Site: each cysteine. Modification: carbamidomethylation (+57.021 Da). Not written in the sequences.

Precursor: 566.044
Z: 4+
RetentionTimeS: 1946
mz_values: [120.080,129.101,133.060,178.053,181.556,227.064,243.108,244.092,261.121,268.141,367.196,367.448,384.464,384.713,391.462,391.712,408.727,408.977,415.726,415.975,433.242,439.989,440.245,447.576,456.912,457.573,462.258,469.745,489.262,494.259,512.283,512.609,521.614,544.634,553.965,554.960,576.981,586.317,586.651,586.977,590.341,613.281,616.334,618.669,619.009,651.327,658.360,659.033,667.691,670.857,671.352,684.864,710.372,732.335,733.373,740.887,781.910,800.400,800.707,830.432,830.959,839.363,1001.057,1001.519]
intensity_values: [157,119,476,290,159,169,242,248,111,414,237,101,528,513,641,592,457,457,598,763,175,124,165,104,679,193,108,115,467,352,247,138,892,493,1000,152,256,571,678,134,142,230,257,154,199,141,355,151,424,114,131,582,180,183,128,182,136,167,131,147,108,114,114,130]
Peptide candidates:
  [Gln->pyro-Glu]-QRPPKPGGHHRHPPPPPFQN - 99%
Mods: cyclisation to pyroglutamate on the N-terminus
Molecular formula: C103H149N35O24
Monoisotopic mass: 2260.1515 Da
Explained intensity: 44%
Precursor neutral mass: 2260.147 Da
Residues the ladder does not order: Q1-R2, P3-K5, P6-H9, H10-R11
Interpreted peaks: {"y1": 133.060, "y2": 261.121, "b2": 268.141, "b5": 590.341, "b9 2+": 469.745, "b11 2+": 616.334, "b12 2+": 684.864, "b12 3+": 456.912, "b13 3+": 489.262, "b14 2+": 781.910, "b14 3+": 521.614, "b15 2+": 830.432, "b15 3+": 553.965, "b16 3+": 586.317, "b17 3+": 618.669, "b18 3+": 667.691, "b19 3+": 710.372, "y2-H2O": 243.108, "y2-NH3": 244.092, "imm. F": 120.080, "b16 3+ isotope": 586.651, "b17 3+ isotope": 619.009}

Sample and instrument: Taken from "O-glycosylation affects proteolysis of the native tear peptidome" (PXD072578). Species: Homo sapiens. No protease step here; the peptides were measured undigested. Fragmentation was carried out by HCD, with Orbitrap Eclipse as the instrument.